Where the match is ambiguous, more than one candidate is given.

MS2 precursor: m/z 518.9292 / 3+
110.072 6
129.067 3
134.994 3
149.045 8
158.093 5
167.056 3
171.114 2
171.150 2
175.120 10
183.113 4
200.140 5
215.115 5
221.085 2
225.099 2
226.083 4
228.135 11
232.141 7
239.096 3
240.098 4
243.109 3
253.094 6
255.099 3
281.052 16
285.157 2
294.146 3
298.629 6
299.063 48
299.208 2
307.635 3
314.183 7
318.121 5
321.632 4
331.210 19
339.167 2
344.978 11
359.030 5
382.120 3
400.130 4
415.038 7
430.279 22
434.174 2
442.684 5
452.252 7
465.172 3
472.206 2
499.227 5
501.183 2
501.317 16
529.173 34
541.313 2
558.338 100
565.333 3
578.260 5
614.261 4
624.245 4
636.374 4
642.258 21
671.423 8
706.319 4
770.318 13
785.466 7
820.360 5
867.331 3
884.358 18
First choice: HDM(ox)ELQNLGAVVGR
Assignment confidence: very high, 99%
Mods: oxidation on M3; Elemental formula: C64H107N21O22S; Calculated monoisotopic mass: 1553.7620 Da; Matched intensity: 70%; Bond coverage: 12 of 13; Species: Homo sapiens; Order taken from the database: H1-D2
Fragment annotation: 110.072 (imm(H)), 129.067 (internal GA), 158.093 (y1-NH3), 171.114 (internal LG), 175.120 (y1), 200.140 (internal NL-CO), 215.115 (y2-NH3), 225.099 (a2), 228.135 (internal NL), 232.141 (y2), 243.109 (internal QN), 253.094 (b2), 285.157 (internal NLG), 314.183 (y3-NH3), 321.632 (b5 2+), 331.210 (y3), 382.120 (b3-H2O), 400.130 (b3), 430.279 (y4), 434.174 (b7-NH3 2+), 442.684 (b7 2+), 465.172 (b4-CH4SO), 499.227 (b8 2+), 501.317 (y5), 529.173 (b4), 541.313 (y6-NH3), 558.338 (y6), 578.260 (b5-CH4SO), 614.261 (a5), 624.245 (b5-H2O), 642.258 (b5), 671.423 (y7), 706.319 (b6-CH4SO), 770.318 (b6), 785.466 (y8), 820.360 (b7-CH4SO), 867.331 (b7-NH3), 884.358 (b7)

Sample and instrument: The biological source of the sample is Homo sapiens. Fragmentation was carried out by HCD.